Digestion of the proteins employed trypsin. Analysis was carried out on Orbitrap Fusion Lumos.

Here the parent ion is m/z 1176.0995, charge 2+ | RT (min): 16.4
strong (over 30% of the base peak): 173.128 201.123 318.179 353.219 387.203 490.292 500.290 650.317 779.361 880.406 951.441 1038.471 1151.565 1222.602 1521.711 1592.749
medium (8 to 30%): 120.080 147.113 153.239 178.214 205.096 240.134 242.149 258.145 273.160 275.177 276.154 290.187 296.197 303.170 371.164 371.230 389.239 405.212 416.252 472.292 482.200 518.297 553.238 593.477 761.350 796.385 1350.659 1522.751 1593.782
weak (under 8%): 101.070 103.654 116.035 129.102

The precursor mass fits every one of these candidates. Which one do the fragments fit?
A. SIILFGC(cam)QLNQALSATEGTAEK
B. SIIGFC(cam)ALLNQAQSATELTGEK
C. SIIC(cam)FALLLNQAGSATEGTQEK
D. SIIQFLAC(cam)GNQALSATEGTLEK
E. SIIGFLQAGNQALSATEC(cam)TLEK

SIIGFLQAGNQALSATEC(cam)TLEK, labeled E. In terms of matched b and y ions, the counts are 3 for A, 5 for B, 3 for C, 5 for D and 18 for E.

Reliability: 99%
Annotation:
1038.471	y9
1151.565	y10
318.179	IGF internal
951.441	y8
1222.602	y11
353.219	b4-18
650.317	y5
880.406	y7
500.290	b5-18
173.128	a2
201.123	b2
1521.711	y14
490.292	y4
1592.749	y15
779.361	y6
120.080	immonium F
371.230	b4
242.149	LQ internal
371.164	QAGN internal
1350.659	y12
258.145	y2-18
389.239	y3
205.096	GF internal
761.350	y14^2+
296.197	b3-18
276.154	y2
518.297	b5
147.113	y1
129.102	y1-18
101.070	immonium Q